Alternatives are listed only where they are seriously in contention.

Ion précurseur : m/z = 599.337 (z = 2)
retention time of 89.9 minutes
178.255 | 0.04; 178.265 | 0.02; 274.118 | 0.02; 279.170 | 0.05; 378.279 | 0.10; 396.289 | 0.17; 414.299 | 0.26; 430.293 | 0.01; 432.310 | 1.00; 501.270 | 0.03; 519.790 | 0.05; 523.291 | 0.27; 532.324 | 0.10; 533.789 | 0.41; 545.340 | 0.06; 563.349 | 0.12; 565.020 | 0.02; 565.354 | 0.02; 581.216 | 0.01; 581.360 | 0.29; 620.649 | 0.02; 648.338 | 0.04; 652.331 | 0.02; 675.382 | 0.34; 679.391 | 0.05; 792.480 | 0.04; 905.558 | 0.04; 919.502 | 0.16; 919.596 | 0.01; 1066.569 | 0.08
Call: RYILEPFFI [confident]
Modified residues: none
Monoisotopic mass: 1196.6594 Da
Intensity explained: 35%
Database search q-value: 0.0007
Protein: Cystine/glutamate transporter (SLC7A11, Q9UPY5)
Species: Homo sapiens
Measured neutral mass: 1196.659 Da
Peak labels: y(2) 279.170, y(4) 523.291, b(8)(2+) 533.789, y(5) 652.331, b(5) 675.382, b(7) 919.502, b(8) 1066.569
Apparently also in the isolation window: QYILFPLRF (2+, m/z 598.85): y(4) 532.324, y(5) 679.391, y(6) 792.480, y(7) 905.558

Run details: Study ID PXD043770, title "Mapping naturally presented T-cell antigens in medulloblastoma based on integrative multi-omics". Origin (species): Homo sapiens. Sample conditions: material: brain tumor tissue; clinical group: medulloblastoma; extract: HLA class I immunoprecipitation (W6/32). Which protease was used? None; the peptides were measured undigested. The instrument in this experiment was Orbitrap Fusion Lumos; ions were fragmented by CID.